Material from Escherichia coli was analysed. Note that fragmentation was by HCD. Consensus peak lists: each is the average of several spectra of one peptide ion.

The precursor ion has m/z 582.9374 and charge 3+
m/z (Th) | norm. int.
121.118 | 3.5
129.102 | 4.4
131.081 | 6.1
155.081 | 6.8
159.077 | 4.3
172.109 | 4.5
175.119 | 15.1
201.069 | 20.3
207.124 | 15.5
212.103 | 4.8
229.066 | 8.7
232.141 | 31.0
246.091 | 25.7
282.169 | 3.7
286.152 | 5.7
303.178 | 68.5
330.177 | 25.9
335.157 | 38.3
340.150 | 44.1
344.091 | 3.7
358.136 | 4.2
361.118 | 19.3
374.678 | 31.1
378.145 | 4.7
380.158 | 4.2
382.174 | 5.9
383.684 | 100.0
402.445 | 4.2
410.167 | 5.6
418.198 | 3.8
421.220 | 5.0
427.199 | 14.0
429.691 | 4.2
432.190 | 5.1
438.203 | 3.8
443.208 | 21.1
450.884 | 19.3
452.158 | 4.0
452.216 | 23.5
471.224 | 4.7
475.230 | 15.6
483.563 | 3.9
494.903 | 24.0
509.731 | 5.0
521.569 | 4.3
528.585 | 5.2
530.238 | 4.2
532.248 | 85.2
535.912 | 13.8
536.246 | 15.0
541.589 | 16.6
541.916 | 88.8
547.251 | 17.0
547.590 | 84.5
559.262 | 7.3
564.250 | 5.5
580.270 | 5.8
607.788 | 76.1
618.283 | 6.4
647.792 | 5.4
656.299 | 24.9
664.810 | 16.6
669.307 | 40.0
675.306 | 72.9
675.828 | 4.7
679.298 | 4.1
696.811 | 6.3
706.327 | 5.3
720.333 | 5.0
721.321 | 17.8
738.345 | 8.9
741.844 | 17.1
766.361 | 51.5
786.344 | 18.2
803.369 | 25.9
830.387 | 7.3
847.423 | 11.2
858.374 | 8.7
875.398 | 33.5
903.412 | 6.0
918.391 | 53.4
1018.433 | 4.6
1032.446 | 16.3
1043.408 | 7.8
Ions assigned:
175.119 y1
232.141 y2
475.230 y5
532.248 y6
669.307 y7
335.157 y7++
766.361 y8
383.684 y8++
903.412 y9
452.216 y9++
509.731 y10++
559.262 y11++
607.788 y12++
664.810 y13++
159.077 b2
374.678 y8-H2O++
443.208 y9-H2O++
656.299 b13-H2O++
131.081 a2
Best candidate: GTA(+42.05)M(+15.99)NPVDHPHGGGEGR [99%]
Calculated mass: 1745.7904 Da; Explained intensity: 38%; Bond coverage: 12 of 16; Protein: Large ribosomal subunit protein uL2 (rplB, P60422); Protein positions: 222-238